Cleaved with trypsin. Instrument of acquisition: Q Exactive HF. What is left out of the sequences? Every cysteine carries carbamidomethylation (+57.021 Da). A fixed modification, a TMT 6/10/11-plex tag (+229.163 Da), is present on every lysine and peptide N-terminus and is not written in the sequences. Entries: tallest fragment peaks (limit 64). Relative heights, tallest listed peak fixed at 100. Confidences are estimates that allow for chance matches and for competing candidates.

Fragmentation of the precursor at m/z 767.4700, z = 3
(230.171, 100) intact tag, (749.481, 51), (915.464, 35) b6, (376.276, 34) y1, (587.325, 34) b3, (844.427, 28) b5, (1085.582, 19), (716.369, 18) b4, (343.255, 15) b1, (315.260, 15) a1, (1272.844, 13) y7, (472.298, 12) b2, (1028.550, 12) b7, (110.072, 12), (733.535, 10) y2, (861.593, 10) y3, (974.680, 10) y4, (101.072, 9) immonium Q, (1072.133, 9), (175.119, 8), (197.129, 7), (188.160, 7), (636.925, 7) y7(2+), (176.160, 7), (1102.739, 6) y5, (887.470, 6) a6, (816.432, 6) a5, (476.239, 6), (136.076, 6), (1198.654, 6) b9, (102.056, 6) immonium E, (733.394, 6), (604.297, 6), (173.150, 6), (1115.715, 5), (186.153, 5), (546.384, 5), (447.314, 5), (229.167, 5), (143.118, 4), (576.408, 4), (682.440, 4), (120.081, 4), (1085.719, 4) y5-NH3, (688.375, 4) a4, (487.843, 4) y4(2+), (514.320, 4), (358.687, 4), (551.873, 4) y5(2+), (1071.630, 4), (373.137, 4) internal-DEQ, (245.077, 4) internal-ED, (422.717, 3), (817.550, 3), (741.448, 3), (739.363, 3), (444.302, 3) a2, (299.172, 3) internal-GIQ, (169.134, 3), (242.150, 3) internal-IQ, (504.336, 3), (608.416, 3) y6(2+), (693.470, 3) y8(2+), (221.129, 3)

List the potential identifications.
1. IEDEQAIGIQLQKK	high

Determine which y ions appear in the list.
y1, y2, y3, y4, y5, y6, y7 and y8.